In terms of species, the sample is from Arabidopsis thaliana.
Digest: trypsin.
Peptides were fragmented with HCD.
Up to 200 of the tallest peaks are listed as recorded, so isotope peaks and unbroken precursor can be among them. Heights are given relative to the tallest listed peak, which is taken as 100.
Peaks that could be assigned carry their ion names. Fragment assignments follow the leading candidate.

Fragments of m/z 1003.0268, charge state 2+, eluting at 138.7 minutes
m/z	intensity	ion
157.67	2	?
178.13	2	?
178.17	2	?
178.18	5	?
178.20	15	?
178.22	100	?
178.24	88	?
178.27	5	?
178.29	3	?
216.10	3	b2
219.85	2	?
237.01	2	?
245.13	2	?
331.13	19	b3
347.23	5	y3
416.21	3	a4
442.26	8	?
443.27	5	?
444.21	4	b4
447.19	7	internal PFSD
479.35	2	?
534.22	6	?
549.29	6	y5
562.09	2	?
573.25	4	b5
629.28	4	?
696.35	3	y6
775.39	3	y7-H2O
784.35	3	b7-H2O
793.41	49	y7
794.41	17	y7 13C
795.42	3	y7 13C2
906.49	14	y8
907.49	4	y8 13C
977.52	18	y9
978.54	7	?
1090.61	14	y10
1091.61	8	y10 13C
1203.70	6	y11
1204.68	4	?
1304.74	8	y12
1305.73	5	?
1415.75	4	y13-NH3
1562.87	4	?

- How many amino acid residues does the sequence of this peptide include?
  18 residues.

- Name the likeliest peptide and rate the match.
  TNDLEQTLLALPFSDSLK [near certain]

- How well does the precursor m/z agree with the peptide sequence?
  The error is -1.2 ppm relative to the theoretical m/z of 1003.0280.

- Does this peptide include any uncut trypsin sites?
  There are none.

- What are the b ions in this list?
  b2, b3, b4 and b5.